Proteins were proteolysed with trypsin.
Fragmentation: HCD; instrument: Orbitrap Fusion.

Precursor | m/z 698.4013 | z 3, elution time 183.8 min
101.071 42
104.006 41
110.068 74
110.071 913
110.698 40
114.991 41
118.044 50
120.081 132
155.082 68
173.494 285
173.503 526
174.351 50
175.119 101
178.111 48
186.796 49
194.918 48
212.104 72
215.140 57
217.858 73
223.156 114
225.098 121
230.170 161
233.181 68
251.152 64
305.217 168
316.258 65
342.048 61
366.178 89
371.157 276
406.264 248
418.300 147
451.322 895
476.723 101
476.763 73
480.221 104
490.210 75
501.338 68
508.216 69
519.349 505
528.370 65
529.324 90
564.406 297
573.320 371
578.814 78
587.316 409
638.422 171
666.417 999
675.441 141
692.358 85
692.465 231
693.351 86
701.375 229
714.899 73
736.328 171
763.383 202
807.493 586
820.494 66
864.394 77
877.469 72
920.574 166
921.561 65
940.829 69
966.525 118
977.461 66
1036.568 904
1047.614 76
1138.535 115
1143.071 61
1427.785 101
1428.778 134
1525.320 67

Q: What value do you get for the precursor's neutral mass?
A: 2092.182 Da, from (m/z − 1.00728) × 3.

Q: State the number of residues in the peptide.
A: The peptide is 13 residues long.

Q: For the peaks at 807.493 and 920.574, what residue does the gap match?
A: Gap: 113.081 | Match: leucine or isoleucine (L/I) | Residue mass: 113.084

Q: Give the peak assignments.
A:
| m/z | ion |
|---|---|
| 451.322 | y1 +K(+304.21) |
| 564.406 | y2 +L |
| 692.465 | y3 +Q |
| 807.493 | y4 +D |
| 920.574 | y5 +I |
| 529.324 | y6^2 +H |
| 1427.785 | y10 |
| 406.264 | b1 +(+304.21)-T |
| 519.349 | b2 +L |
| 666.417 | b3 +F |
| 820.494 | b5 +PG |
| 1036.568 | b7 +TD |
| 587.316 | b8^2 +H |
| 701.375 | b10^2 +ID |
| 675.441 | y3-17 |
| 501.338 | b2-18 |
| 638.422 | a3 |
| 155.082 | int(PG) |
| 223.156 | int(HI-28) |
| 251.152 | int(HI) |
| 366.178 | int(DHI) |
| 371.157 | int(PGTD) |
| 508.216 | int(PGTDH) |
| 101.071 | imm Q |
| 110.071 | imm H |
| 120.081 | imm F |
| 305.217 | cleaved tag |
| 1428.778 | y10 iso1 |

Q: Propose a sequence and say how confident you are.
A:
- (+304.21)-TLFPGTDHIDQLK(+304.21) (prob. 0.99)

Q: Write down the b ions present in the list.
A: b1, b2, b3, b5, b7, b8 and b10.